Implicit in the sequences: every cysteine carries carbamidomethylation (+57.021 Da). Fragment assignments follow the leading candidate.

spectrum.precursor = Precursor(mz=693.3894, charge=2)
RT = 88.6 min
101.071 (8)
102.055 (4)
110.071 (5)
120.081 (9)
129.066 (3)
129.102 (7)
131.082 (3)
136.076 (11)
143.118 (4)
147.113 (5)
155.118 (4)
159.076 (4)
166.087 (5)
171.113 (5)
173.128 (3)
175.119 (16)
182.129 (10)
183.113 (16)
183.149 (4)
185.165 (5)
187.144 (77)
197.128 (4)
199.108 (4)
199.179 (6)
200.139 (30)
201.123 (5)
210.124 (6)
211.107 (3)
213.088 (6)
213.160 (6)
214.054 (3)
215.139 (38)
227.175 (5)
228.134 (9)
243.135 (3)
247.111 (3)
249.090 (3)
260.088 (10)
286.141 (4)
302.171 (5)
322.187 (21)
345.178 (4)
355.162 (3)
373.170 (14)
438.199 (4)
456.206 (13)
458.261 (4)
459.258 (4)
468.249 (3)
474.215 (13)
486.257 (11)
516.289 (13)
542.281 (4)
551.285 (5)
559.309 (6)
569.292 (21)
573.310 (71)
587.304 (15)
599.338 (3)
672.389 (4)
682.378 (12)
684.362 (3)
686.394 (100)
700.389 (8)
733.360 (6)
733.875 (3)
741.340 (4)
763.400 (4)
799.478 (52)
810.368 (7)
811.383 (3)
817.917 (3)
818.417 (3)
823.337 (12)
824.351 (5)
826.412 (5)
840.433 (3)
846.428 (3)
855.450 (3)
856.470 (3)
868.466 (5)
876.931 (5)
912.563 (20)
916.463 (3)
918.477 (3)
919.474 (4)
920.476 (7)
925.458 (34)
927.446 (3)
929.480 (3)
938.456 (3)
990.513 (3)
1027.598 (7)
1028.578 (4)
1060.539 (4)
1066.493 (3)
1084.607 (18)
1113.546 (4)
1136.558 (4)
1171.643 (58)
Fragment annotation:
- y1+, 175.12
- y5+, 516.29
- y6+, 573.31
- y7+, 686.39
- y8+, 799.48
- y9+, 912.56
- y10+, 1027.60
- y11+, 1084.61
- y12+, 1171.64
- b2+, 215.14
- b3+, 302.17
- b5+, 474.22
- b6+, 587.30
- b7+, 700.39
- b2-H2O+, 197.13
- b5-H2O+, 456.21
- b6-H2O+, 569.29
- b7-H2O+, 682.38
- a2+, 187.14
- a6+, 559.31
- a7+, 672.39
- int. GA-CO, 101.07
- int. GA, 129.07
- int. IG-CO, 143.12
- int. IG, 171.11
- int. LS-CO, 173.13
- int. LS-H2O, 183.11
- int. LI-CO, 199.18
- int. LS, 201.12
- int. LI, 227.18
- int. IGG, 228.13
- int. SGD, 260.09
- int. GDL, 286.14
- int. LSGD, 373.17
Hits:
1. TLSGDLIIGGANVR	0.80
2. TLSGDLLIGGANVR	0.20
Precursor neutral mass: 1384.764 Da

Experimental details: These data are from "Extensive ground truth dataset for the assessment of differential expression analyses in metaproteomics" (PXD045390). Digestion protease: trypsin. Acquisition details: instrument Orbitrap Exploris 480, fragmentation HCD.